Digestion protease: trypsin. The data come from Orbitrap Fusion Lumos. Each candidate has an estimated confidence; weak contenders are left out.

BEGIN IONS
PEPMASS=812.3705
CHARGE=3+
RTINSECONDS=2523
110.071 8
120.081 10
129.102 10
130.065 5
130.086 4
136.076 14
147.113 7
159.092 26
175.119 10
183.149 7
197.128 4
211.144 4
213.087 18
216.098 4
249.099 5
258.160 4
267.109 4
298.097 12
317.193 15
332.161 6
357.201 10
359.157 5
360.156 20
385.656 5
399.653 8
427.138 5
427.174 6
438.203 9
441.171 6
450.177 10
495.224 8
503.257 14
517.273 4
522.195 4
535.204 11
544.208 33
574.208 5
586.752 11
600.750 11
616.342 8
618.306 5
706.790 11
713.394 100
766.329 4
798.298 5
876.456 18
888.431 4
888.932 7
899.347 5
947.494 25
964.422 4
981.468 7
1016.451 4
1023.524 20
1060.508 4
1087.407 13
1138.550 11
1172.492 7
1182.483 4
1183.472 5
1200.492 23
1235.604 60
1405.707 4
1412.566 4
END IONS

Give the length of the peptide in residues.
It has 21 residues.

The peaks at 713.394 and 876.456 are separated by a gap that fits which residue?
The spacing of 163.062 matches tyrosine (Y), whose residue mass is 163.063.

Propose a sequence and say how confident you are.
1) C[Carbamidomethyl]HEFSHTMGLPDFYPIADAAR (firm, 99%)

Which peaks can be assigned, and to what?
- imm H, 110.071
- imm F, 120.081
- imm Y, 136.076
- y1, 175.119
- internal-LP-28, 183.149
- internal-LP, 211.144
- internal-PD, 213.087
- internal-HE-18, 249.099
- internal-HE, 267.109
- b2, 298.097
- y3, 317.193
- y7^2, 357.201
- internal-PDF, 360.156
- b6^2, 399.653
- b3, 427.138
- internal-HTMG, 427.174
- b7-18^2, 441.171
- b7^2, 450.177
- y5, 503.257
- b9-18^2, 535.204
- b9^2, 544.208
- b4, 574.208
- b10^2, 600.750
- y6, 616.342
- y11^2, 618.306
- b12^2, 706.790
- y7, 713.394
- b6, 798.298
- y8, 876.456
- b7, 899.347
- y9, 1023.524
- y19-18^2, 1060.508
- b9, 1087.407
- y10, 1138.550
- a10, 1172.492
- b10-18, 1182.483
- b10, 1200.492
- y11, 1235.604
- y13, 1405.707
- b12, 1412.566